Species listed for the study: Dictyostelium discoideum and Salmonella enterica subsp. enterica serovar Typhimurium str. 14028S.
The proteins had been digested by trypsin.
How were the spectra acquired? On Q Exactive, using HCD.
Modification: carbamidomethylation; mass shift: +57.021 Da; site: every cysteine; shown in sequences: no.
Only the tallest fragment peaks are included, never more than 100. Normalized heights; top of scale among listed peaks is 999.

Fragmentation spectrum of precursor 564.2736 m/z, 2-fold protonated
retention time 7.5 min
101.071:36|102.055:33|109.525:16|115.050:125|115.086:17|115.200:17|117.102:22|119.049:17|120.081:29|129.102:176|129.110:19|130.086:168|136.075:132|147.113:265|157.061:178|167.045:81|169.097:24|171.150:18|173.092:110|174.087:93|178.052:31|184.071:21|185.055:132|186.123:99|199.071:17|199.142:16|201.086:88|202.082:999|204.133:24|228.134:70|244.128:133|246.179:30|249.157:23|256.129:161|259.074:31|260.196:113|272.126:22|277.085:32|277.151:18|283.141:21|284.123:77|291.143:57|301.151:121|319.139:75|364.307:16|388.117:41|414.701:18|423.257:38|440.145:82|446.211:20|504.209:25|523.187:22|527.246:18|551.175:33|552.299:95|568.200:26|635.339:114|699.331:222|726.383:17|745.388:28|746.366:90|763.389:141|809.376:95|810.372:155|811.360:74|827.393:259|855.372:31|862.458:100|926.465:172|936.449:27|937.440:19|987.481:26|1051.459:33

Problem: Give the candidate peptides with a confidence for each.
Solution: SNVQM[Oxidation]EYIK, 99%

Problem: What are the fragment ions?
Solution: Imm-Q 101.071 | Imm-E 102.055 | y1-H2O 129.102 | y1-NH3 130.086 | Imm-Y 136.075 | y1 147.113 | a2 174.087 | b2-H2O 184.071 | b2-NH3 185.055 | b2 202.082 | int VQ 228.134 | int YI-CO 249.157 | int M[Oxidation]E-H2O 259.074 | y2 260.196 | int M[Oxidation]E 277.085 | int YI 277.151 | b3-H2O 283.141 | b3-NH3 284.123 | b3 301.151 | y3 423.257 | int M[Oxidation]EY 440.145 | int VQM[Oxidation]E 504.209 | y4 552.299 | y5-CH4SO 635.339 | y5 699.331 | y6-H2O 809.376 | y6-NH3 810.372 | y6 827.393 | y7 926.465

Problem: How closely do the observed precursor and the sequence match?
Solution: The deviation from the calculated m/z of 564.2737 is -0.2 ppm.